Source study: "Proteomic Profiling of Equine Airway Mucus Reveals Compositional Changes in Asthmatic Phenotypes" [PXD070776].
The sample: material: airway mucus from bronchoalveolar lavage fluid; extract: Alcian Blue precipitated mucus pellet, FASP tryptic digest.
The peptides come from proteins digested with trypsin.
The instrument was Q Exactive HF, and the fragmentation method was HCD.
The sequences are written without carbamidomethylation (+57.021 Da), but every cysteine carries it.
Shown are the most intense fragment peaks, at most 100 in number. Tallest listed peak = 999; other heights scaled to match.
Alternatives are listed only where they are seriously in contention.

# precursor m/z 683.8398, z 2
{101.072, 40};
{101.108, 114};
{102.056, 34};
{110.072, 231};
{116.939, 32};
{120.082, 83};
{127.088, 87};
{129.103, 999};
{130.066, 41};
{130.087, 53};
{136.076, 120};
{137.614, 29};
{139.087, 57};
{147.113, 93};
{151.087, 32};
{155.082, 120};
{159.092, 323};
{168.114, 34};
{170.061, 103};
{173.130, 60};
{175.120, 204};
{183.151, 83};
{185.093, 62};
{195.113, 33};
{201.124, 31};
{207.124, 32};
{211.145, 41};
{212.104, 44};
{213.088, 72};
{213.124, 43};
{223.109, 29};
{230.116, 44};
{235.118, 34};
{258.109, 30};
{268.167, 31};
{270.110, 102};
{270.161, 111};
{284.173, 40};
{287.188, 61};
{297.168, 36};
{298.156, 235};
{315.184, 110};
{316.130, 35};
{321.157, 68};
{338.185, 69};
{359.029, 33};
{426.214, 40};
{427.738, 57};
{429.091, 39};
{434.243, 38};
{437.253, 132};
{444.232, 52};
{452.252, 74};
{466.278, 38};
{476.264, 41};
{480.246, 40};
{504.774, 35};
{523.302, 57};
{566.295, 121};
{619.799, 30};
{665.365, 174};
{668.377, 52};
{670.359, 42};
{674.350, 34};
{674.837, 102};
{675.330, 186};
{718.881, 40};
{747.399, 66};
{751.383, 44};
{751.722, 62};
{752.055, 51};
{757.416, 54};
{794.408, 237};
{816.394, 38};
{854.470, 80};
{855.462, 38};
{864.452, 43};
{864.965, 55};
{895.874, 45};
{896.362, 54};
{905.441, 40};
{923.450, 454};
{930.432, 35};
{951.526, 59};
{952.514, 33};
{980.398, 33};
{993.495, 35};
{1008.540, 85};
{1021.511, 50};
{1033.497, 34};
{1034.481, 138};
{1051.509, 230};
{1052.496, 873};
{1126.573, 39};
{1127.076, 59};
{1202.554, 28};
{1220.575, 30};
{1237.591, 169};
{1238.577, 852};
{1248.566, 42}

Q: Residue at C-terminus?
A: R, that is, arginine.

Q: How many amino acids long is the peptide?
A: It contains 10 residues.

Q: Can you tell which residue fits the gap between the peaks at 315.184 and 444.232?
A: The distance between the peaks is 129.048, which fits the residue mass of glutamine (Q) with deamidation, 129.043.

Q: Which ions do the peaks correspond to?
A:
1052.50: y8
1238.58: y9
923.45: y7
159.09: immonium W
794.41: y6
298.16: b2-NH3
175.12: y1
675.33: precursor-NH3²⁺
665.37: y5
1034.48: y8-H2O
437.25: y3
566.30: y4
136.08: immonium Y
101.11: a1
315.18: b2
674.84: precursor-H2O²⁺
338.19: y2
321.16: y2-NH3
287.19: a2
444.23: b3
426.21: b3-H2O
905.44: y7-H2O
316.13: internal WQ[Deamidated]
930.43: b7
102.06: immonium E
1220.58: y9-H2O

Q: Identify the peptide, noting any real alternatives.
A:
1. KWQ[Deamidated]EEVEVYR	confident, 98%

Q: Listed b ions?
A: b2, b3 and b7.

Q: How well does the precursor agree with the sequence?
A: theoretical_mz=683.8355; error=+6.3 ppm.

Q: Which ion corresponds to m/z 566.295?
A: Identity of m/z 566.295: y4 - the last 4 residues (EVYR), charge 1+.